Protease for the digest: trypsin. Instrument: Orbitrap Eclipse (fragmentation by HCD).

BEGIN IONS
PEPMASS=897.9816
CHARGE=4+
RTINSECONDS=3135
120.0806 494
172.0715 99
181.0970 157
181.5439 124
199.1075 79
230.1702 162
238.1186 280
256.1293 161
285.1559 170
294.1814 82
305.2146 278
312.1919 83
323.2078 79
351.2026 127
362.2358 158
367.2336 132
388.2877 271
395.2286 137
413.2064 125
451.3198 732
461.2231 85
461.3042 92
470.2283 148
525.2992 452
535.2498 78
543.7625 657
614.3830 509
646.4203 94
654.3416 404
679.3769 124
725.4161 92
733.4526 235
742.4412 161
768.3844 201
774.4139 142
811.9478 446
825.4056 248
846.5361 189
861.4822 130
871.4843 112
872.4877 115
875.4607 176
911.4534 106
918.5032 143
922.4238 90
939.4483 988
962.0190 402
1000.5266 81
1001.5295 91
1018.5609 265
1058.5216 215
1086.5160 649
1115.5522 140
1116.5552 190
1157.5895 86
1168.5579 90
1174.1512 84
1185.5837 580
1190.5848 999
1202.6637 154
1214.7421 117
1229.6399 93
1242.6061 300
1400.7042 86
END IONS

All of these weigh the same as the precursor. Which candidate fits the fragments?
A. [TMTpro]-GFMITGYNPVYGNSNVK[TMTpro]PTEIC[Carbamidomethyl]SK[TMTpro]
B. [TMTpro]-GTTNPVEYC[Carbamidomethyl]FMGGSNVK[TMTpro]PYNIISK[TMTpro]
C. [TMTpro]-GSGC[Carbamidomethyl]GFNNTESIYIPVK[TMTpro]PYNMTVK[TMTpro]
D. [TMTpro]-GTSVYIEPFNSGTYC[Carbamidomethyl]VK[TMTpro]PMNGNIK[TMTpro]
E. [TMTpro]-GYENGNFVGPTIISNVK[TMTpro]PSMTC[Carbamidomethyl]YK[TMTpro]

E, that is, [TMTpro]-GYENGNFVGPTIISNVK[TMTpro]PSMTC[Carbamidomethyl]YK[TMTpro]. Number of matched b and y ions: 2 for A, 2 for B, 2 for C, 2 for D and 22 for E.

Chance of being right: 0.99
Fragment assignments: 120.0806 imm F, 172.0715 int(NG), 181.0970 int(PT-H2O), 199.1075 int(PT), 238.1186 int(GPT-H2O), 256.1293 int(GPT), 294.1814 int(PTI-H2O), 305.2146 tag ion, 312.1919 int(PTI), 362.2358 b1, 451.3198 y1, 525.2992 b2, 614.3830 y2, 646.4203 int(NVK[TMTpro]), 654.3416 b3, 679.3769 y12+++, 733.4526 int(SNVK[TMTpro]), 768.3844 b4, 774.4139 y3, 811.9478 y8++, 825.4056 b5, 861.4822 y9++, 875.4607 y4, 911.4534 a6, 918.5032 y10++, 922.4238 b6-NH3, 939.4483 b6, 962.0190 y11++, 1018.5609 y12++, 1058.5216 a7, 1086.5160 b7, 1157.5895 a8, 1168.5579 b8-NH3, 1174.1512 y15++, 1185.5837 b8, 1190.5848 y7, 1202.6637 y16++, 1242.6061 b9